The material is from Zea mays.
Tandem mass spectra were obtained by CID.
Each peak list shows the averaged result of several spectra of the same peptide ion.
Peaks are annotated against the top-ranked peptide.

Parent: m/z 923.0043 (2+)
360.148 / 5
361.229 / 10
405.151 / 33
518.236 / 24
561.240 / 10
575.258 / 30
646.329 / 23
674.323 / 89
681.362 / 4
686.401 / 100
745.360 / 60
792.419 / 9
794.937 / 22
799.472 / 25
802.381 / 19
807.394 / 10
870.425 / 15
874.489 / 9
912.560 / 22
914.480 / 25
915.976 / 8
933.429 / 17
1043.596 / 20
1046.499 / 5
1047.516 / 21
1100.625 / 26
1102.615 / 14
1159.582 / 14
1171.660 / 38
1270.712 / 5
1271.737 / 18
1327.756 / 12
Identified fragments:
mz,ion
686.401,y6
799.472,y7 +I
912.560,y8 +L
1043.596,y9 +M
1100.625,y10 +G
1171.660,y11 +A
1270.712,y12 +V
1327.756,y13 +G
405.151,b3 +WAM(+15.99)
518.236,b4 +L
575.258,b5 +G
674.323,b6 +V
745.360,b7 +A
802.381,b8 +G
933.429,b9 +M
1046.499,b10 +L
1159.582,b11 +I
681.362,b7-64
646.329,a6
914.480,parent-17^2+
Leading candidate: WAM(+15.99)LGVAGMLIPEVLTK
Posterior probability: 70%
Competing matches: W(+15.99)AMLGVAGMLIPEVLTK (prob. 25%)
The doubt is over which residue is modified.